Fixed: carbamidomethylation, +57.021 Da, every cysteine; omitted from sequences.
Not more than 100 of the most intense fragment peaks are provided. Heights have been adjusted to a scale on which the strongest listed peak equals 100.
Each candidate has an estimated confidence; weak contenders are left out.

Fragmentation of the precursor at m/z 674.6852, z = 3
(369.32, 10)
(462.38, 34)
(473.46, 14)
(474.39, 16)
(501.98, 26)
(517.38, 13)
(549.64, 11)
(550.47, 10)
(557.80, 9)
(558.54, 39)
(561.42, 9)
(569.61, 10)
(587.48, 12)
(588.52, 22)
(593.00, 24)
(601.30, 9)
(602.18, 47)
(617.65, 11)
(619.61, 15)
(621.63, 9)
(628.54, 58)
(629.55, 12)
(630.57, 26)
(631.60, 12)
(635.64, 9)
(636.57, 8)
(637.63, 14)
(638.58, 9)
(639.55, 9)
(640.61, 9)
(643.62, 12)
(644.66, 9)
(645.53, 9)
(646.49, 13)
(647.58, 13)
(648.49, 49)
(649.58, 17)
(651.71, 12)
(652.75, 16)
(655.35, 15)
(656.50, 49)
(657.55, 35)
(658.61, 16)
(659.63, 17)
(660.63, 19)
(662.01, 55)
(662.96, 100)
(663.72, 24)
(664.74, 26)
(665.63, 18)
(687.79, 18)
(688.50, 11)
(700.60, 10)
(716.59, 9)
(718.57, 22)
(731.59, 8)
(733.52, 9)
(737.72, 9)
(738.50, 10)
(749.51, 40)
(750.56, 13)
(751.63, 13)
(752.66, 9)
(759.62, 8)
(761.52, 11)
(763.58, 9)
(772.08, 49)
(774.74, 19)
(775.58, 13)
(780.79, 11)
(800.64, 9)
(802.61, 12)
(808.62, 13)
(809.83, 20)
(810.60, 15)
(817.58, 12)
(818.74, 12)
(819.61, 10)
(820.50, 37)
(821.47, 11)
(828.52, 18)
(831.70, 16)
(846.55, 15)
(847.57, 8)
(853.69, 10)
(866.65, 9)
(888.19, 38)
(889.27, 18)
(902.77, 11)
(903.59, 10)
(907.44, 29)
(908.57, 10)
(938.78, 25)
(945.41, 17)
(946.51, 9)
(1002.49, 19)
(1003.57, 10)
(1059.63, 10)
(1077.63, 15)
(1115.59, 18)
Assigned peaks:
462.38: y4
648.49: y5
749.51: y6
820.50: y7
907.44: y8
1077.63: y10
646.49: b6
733.52: b7
846.55: b8
473.46: b9^2
1115.59: b11
558.54: b11^2
602.18: b12^2
637.63: b13^2
888.19: b17^2
772.08: b15-18^2
501.98: b10^2 or y9-18^2
628.54: b13-18^2 or b6-18
938.78: b18^2 or y18-18^2
649.58: y5 13C
750.56: y6 13C
821.47: y7 13C
847.57: b8 13C
908.57: y8 13C
Proposed peptide: QAVSPYSIVGLSATWDVTK - near certain
Modified residues: none
Molecular formula: C92H144N22O29
Theoretical neutral mass: 2021.0470 Da
Precursor mass error: -6.5 ppm
Share of listed intensity explained: 35%
Backbone bonds with an ion: 10 of 18
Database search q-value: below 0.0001
Stretches of unproven order: Q1-Y6, G10-L11, D16-V17, T18-K19

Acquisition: The proteins were cleaved with trypsin. MS instrument: LTQ Orbitrap Velos. MS2 resolution: low (0.5 m/z tolerance).